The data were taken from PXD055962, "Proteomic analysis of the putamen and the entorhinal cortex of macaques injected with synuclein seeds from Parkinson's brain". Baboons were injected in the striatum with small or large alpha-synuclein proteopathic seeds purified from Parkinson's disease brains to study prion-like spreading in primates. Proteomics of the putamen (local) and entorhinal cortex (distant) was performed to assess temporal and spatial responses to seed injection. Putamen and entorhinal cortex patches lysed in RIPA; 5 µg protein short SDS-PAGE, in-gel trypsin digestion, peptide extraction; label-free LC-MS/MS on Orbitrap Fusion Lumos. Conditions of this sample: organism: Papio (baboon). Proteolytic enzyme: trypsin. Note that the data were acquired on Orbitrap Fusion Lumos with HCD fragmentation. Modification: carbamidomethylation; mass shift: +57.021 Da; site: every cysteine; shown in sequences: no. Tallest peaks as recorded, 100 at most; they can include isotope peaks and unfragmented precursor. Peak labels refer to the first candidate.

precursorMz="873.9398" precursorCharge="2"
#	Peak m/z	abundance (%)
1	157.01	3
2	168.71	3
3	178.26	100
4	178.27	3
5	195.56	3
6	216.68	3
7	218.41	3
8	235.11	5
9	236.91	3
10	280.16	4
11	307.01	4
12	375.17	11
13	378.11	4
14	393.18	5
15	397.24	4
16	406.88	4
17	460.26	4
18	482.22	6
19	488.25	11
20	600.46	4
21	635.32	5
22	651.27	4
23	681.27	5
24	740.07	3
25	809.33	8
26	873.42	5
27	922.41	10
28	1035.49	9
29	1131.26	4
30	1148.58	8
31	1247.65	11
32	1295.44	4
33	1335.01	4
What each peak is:
mz,ion
681.27,y5
809.33,y6
922.41,y7
1035.49,y8
1148.58,y9
1247.65,y10
482.22,b5-H2O
397.24,PSIV internal
Candidate peptides:
1. SDPSIVLLLQCDMQK 90%
Elemental formula: C74H127N19O25S2
Explained intensity: 23%
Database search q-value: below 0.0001
Neutral mass: 1745.865 Da
Order not shown by the fragments: S1-I5, C11-K15